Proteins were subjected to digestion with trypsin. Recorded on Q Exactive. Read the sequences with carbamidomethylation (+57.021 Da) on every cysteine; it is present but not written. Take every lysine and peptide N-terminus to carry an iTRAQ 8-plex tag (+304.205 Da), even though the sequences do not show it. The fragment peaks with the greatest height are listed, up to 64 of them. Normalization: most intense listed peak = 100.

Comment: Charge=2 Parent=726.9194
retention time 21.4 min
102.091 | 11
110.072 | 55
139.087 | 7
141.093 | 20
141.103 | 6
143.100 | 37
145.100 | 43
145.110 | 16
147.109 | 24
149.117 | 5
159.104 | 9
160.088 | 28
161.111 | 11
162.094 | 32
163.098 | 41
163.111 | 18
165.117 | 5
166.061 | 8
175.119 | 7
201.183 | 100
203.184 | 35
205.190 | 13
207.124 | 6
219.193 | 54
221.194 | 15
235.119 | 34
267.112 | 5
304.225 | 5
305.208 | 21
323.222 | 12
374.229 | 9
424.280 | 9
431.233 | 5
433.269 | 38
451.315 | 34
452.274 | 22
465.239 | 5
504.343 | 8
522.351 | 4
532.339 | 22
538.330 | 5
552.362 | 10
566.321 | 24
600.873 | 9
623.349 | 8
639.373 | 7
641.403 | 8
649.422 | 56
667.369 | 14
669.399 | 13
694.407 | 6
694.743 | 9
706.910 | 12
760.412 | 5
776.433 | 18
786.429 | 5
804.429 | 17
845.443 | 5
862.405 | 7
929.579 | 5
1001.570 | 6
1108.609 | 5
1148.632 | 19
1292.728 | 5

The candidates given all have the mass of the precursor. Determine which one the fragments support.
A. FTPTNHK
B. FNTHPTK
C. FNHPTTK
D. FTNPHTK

B, peptide FNTHPTK.

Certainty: 0.99
Identified fragments: immonium H = 110.072, cleaved tag = 305.208, a1 = 424.280, y1 = 451.315, b1 = 452.274, a2 = 538.330, y2 = 552.362, b2 = 566.321, a3 = 639.373, y3 = 649.422, b3 = 667.369, a4 = 776.433, b4 = 804.429, y6 = 1001.570